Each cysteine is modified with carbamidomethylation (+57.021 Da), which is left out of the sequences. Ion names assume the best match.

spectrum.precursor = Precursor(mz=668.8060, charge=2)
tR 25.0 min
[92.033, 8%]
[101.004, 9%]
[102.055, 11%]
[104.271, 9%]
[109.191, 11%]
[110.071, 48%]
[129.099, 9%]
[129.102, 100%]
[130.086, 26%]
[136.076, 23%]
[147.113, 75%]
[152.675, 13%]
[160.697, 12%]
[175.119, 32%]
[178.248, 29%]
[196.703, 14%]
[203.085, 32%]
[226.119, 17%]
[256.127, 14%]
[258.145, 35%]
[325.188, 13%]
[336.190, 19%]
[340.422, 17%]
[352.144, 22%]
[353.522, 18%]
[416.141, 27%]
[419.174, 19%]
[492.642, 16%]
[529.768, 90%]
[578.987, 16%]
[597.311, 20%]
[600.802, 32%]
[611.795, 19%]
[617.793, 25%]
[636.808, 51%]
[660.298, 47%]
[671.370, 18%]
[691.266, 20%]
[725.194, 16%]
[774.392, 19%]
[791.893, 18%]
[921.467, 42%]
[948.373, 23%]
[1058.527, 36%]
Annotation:
  147.113 y1
  774.392 y6
  921.467 y7
  1058.527 y8
  529.768 y8^2+
  416.141 b3
  691.266 b5
  948.373 b7
  129.102 y1-18
  130.086 y1-17
  258.145 y2-18
  352.144 b3-64
  636.808 precursor-64^2+
  660.298 precursor-17^2+
  102.055 imm E
  110.071 imm H
Best hit: MM[+15.9949]HFQEQLEK
Estimated confidence: 60%
Lower-ranked matches: M[+15.9949]MHFQEQLEK, 35%

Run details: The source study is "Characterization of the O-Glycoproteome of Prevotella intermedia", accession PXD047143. The biological material was derived from Prevotella intermedia ATCC 25611 = DSM 20706. Enzymatic digestion was performed using trypsin. The peptides were measured on Orbitrap Fusion Lumos.